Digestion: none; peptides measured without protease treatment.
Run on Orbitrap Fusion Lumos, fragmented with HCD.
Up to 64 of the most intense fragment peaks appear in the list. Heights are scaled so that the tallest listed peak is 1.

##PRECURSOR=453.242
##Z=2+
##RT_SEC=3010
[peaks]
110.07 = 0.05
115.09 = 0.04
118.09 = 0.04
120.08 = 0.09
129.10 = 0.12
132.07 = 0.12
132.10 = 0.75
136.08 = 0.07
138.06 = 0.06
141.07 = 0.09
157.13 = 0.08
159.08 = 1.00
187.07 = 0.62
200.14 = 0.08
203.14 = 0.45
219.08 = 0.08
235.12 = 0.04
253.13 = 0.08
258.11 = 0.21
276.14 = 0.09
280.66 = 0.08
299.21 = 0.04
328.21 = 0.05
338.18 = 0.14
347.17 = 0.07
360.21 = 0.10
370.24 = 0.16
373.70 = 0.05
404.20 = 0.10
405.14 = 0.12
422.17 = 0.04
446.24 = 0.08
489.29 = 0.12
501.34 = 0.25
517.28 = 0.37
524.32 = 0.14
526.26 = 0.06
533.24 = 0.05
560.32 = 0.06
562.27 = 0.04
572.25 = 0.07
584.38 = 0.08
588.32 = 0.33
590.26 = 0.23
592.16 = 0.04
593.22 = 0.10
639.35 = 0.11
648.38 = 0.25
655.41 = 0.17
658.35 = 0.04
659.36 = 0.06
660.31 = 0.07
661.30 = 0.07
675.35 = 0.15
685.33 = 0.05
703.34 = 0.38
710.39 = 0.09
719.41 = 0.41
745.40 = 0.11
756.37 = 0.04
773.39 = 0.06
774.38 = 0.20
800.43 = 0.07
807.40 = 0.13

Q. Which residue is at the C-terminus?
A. Leucine or isoleucine, symbol L/I.

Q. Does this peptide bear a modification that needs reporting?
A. Modified: yes (oxidation on M4).

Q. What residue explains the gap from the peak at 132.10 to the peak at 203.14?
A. It works out to 71.04, which fits alanine (A) (residue mass 71.04).

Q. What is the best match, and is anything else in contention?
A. DAAM(ox)KGLAL
Conf.: 99%

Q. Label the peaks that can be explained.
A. 132.10 y1, 159.08 a2, 187.07 b2, 203.14 y2, 219.08 internal AM(ox), 258.11 b3, 276.14 internal M(ox)K, 299.21 internal KGL, 328.21 y7-CH4SO^2, 347.17 internal AM(ox)K, 360.21 y7^2, 370.24 internal KGLA, 405.14 b4, 446.24 internal M(ox)KGL, 501.34 y5, 526.26 b6-CH4SO, 533.24 b5, 572.25 b6-H2O, 584.38 y6-CH4SO, 590.26 b6, 639.35 b7-CH4SO, 648.38 y6, 655.41 y7-CH4SO, 675.35 a7, 685.33 b7-H2O, 703.34 b7, 719.41 y7, 756.37 b8-H2O, 774.38 b8